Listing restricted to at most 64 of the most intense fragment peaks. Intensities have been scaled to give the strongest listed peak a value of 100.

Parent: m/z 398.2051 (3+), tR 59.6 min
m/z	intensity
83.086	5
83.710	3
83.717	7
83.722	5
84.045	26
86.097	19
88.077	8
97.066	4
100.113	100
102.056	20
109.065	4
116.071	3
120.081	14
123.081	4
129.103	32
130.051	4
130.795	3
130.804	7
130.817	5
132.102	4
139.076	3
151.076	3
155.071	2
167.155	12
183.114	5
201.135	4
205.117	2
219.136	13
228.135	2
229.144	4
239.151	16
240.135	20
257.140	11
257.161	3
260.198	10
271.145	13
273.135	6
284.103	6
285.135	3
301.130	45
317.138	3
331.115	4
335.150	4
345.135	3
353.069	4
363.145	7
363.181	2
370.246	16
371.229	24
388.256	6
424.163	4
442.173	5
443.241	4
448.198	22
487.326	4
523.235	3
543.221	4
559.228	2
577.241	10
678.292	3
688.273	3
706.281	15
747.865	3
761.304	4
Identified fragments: [(132.102, "y1"), (260.198, "y2"), (388.256, "y3"), (487.326, "y4"), (301.130, "b2"), (448.198, "b3"), (577.241, "b4"), (706.281, "b5"), (370.246, "y3-H2O"), (371.229, "y3-NH3"), (559.228, "b4-H2O"), (688.273, "b5-H2O"), (273.135, "a2"), (678.292, "a5"), (543.221, "internal-HFEE"), (84.045, "imm E-H2O"), (86.097, "imm L/I"), (102.056, "imm E"), (120.081, "imm F")]
What it could be: {"YHFEEVQKL": "very strong, 99%"}
Modifications: none | Molecular formula: C56H81N13O16 | Theoretical neutral mass: 1191.5924 Da | Matched intensity: 41% | Protein match: Copine-2 (CPNE2, Q96FN4) | Protein positions: 83-91 | Species: Homo sapiens | Measured neutral mass: 1191.593 Da

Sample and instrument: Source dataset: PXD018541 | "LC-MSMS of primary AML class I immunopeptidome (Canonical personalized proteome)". organism=Homo sapiens. The sample: material: leukemic blasts; clinical group: acute myeloid leukemia; extract: MHC class I peptides. Data were acquired on peptides that had not been treated with a protease. Data acquired on Q Exactive HF.